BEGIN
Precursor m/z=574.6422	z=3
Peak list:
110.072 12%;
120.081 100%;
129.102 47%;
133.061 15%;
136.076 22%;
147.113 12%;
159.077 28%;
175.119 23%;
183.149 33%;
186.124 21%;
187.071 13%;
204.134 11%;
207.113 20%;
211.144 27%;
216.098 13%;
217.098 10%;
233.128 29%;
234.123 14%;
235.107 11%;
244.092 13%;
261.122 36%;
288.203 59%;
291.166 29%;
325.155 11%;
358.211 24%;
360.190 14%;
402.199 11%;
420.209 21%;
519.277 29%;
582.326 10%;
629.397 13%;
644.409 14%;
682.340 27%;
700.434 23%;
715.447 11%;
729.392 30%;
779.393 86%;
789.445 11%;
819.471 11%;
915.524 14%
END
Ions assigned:
147.113  y1
204.134  y2
291.166  y3
420.209  y4
519.277  y5
682.340  y6
779.393  y7
187.071  b2
244.092  b3
582.326  b6
729.392  b7
129.102  y1-18
186.124  y2-18
402.199  y4-18
159.077  a2
216.098  a3
183.149  internal-PL-28
211.144  internal-PL
233.128  internal-PY-28
261.122  internal-PY
358.211  internal-PLF
360.190  internal-PYV
120.081  immonium F
136.076  immonium Y
Match: DAGKPLFLTPYVESGK
Estimated confidence: very strong
Modifications: none; Matched intensity: 72%; Cleavages seen: 11 of 15; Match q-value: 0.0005; Taxon: Spodoptera frugiperda; Precursor neutral mass: 1720.905 Da; Peptide ends: one end was not made by the enzyme; Stretches of unproven order: D1-A2, K4-L6, L8-T9

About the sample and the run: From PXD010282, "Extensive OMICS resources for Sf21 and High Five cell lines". The study covers Spodoptera frugiperda and Trichoplusia ni. The sample: strain: Sf21; material: cells; extract: tryptic peptides, high pH reversed-phase prefractionated; method: MaxQuant Andromeda peak list, HCD FTMS. Cleavage enzyme: trypsin. The peak lists were processed by MaxQuant, which moves fragments of known charge to their 1+ m/z.